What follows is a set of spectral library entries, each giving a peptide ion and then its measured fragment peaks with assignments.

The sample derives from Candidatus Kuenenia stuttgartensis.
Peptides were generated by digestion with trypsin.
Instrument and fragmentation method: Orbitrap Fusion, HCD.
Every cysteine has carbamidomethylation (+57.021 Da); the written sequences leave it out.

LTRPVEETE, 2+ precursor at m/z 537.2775
129.10;7
130.05;14 = y1-H2O+
136.08;8
144.05;6
148.06;57 = y1+
169.13;5
176.02;6
178.05;60
187.15;6 = a2+
197.13;5 = b2-H2O+
210.03;21
213.09;8
231.10;16 = y2-H2O+
249.11;49 = y2+
299.06;20
300.06;15
310.18;8
342.13;8
348.71;4 = b6++
371.24;22 = b3+
413.23;4 = b7++
416.04;9
455.22;4 = PVEE internal
463.75;6 = b8++
519.27;6
528.27;9 = precursor-H2O++
539.37;9 = a5+
545.31;5
567.36;20 = b5+
668.41;11 = a6+
696.41;57 = b6+
712.37;7
797.46;33 = a7+
825.45;100 = b7+
859.42;8 = y7+
882.47;10
898.50;18 = a8+
908.49;14 = b8-H2O+
926.50;28 = b8+
960.47;6 = y8+
Reliability: 99%